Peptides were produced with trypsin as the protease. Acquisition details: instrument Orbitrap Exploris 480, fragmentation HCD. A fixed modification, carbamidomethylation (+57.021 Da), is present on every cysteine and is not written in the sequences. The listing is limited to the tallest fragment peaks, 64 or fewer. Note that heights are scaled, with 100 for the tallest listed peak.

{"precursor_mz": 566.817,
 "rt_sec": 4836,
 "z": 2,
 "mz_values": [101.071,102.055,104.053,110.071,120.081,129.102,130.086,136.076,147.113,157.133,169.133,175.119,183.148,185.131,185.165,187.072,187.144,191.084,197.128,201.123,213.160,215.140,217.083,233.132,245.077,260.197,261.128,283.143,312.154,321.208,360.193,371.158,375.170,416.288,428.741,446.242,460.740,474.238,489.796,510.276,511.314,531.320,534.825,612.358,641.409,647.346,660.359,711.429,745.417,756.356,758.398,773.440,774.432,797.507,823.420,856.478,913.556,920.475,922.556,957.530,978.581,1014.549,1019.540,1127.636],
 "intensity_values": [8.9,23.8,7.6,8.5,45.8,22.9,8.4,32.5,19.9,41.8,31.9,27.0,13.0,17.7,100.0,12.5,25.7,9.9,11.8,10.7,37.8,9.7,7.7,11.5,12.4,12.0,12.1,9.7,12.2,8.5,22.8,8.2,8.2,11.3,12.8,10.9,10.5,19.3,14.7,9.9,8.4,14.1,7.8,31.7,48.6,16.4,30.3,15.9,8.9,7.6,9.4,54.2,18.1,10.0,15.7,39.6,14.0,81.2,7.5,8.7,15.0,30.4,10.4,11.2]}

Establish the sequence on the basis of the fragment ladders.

Charge 2+ and m/z 566.817 put the neutral mass of the precursor at 1131.619 Da.

y ions in order from the C-terminus, measured from water plus a proton (19.018):
y1 147.113: +128.095 = K
y2 260.197: +113.084 = L/I
y(n) 416.288: +156.091 = perhaps R, or G + V (order unknown)
y(n) 531.320: +115.032 = D
y(n) 660.359: +129.039 = E
y(n) 773.440: +113.081 = L/I
y(n) 920.475: +147.035 = M(+15.99)
y(n) 1019.540: +99.065 = V
The gap from the last y ion to the whole peptide (MH+) is 113.09, which corresponds to L/I

b series from the N-terminal end, starting value H+ (1.007):
b2 213.160: +212.153 = perhaps L/I + V (order unknown)
b3 360.193: +147.033 = M(+15.99)

That gives LVM(ox)LED[156.091]LK; these steps do not settle the rest. L is written for L/I.

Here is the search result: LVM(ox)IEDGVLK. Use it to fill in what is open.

GV accounts for the 156.091 gap (calc. 156.090).
Total: 1131.621 Da calculated, 1131.619 Da from the precursor.

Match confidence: almost certain, 99%
Fragment annotation:
ion	m/z
a2	185.165
y8	920.475
y7	773.440
y8-64	856.478
b2	213.160
y6	660.359
imm(E)	102.055
y1-18	129.102
b3	360.193
y1	147.113
y5	531.320
y8-64^2	428.741
y2	260.197
y4	416.288
y8^2	460.740
y9	1019.540
y9^2	510.276
y1-17	130.086
imm(M)	104.053
b7-18	756.356
Apparently also in the isolation window: IM(ox)NVIGEPVDEAGPLVTAHKR (4+, m/z 566.30): y1 175.119, b2 261.128, b3 375.170, b4 474.238, y5 612.358, y6 711.429, y9 978.581